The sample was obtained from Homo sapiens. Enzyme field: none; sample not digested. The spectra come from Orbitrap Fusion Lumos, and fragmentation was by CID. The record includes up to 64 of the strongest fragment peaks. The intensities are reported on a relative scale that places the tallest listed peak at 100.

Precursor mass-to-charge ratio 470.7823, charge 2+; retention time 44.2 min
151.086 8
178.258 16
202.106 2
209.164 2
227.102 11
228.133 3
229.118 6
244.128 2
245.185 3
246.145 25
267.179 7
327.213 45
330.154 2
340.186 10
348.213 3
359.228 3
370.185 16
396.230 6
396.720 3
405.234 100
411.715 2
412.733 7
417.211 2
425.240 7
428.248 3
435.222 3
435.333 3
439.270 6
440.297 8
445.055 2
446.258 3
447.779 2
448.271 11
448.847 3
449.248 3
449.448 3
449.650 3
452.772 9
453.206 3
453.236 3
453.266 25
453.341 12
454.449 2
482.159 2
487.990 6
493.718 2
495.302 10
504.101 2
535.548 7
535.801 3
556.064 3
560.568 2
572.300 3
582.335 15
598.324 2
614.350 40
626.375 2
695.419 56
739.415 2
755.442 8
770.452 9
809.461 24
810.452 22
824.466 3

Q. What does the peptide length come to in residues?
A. 9 residues long.

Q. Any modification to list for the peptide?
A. No, none.

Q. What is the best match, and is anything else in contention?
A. AVRPASLNL
Chance of being right: 99%

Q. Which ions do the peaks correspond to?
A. [(405.234, "b8++"), (695.419, "b7"), (327.213, "b3"), (614.350, "y6"), (246.145, "y2"), (809.461, "b8"), (582.335, "b6"), (495.302, "b5"), (770.452, "y7"), (229.118, "y2-NH3"), (396.230, "b8-H2O++"), (359.228, "y3"), (228.133, "y2-H2O"), (396.720, "b8-NH3++"), (348.213, "b7++"), (446.258, "y4"), (428.248, "y4-H2O")]

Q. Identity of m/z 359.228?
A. The signal at m/z 359.228 corresponds to y3, namely the last 3 residues (LNL), charge 1+.